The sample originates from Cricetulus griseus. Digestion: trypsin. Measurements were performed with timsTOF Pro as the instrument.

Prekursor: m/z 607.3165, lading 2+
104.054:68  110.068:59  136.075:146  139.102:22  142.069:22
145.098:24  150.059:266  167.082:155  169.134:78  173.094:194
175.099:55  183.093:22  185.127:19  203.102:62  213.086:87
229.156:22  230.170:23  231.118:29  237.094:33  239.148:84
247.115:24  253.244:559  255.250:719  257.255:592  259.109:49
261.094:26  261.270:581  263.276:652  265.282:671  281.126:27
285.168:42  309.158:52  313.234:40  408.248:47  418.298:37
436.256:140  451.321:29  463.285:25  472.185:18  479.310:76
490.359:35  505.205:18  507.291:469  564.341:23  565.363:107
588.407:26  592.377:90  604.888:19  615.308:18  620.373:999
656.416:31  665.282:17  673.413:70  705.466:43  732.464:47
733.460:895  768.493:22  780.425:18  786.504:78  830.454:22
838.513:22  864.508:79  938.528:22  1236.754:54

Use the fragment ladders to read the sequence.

The uncharged mass of the precursor at m/z 607.3165 (2+) is 1212.618 Da.

b ladder from the N-terminus, baseline proton = 1.007:
b1 436.256: +435.249 = M with the terminal +304.21
b2 507.291: +71.035 = A
b3 620.373: +113.082 = L/I
b4 733.460: +113.087 = L/I
b5 864.508: +131.048 = M
What remains between the final b ion and the whole peptide (MH+, less water)? 331.11 = an unresolved gap

Reading, N- to C-terminus: (tmtpro)-MALLM<331.11> (unresolved stretches are given as masses). Leu and Ile weigh the same, so both are written L.

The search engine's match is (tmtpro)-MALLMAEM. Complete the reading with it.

Gap 331.11 -> AEM (331.120)
Its calculated mass is 1212.624 Da, and the precursor gives 1212.618.

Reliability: very high
Annotation: [(150.059, "y1 +M"), (436.256, "b1 +(tmtpro)-M"), (507.291, "b2 +A"), (620.373, "b3 +L"), (733.460, "b4 +L"), (864.508, "b5 +M"), (261.094, "y2-18"), (592.377, "a3"), (705.466, "a4"), (104.054, "imm M")]